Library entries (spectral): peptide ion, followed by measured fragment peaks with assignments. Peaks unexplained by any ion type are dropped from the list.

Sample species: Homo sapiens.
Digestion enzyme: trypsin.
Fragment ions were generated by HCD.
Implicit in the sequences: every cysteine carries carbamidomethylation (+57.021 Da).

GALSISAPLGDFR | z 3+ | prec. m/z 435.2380
{101.071, 142} "a2"
{112.087, 27} "imm R-NH3"
{120.081, 171} "imm F"
{129.066, 102} "b2"
{141.102, 25} "int. AP-CO"
{158.092, 29} "y1-NH3"
{169.097, 25} "int. AP"
{173.128, 328} "int. LS-CO"
{175.119, 237} "y1"
{183.112, 98} "int. LS-H2O"
{183.149, 177} "int. PL-CO"
{201.123, 162} "int. LS"
{211.144, 60} "int. PL"
{242.148, 102} "b3"
{270.145, 72} "int. SIS-H2O"
{288.155, 24} "int. SIS"
{305.161, 57} "y2-NH3"
{311.171, 60} "b4-H2O"
{322.187, 1000} "y2"
{329.183, 25} "b4"
{352.689, 268} "y6 2+"
{383.190, 61} "int. PLGD"
{494.234, 363} "y4"
{582.324, 22} "b7-H2O"
{607.320, 272} "y5"
{704.370, 427} "y6"
{775.401, 52} "y7"
{862.441, 232} "y8"
Conf.: 99%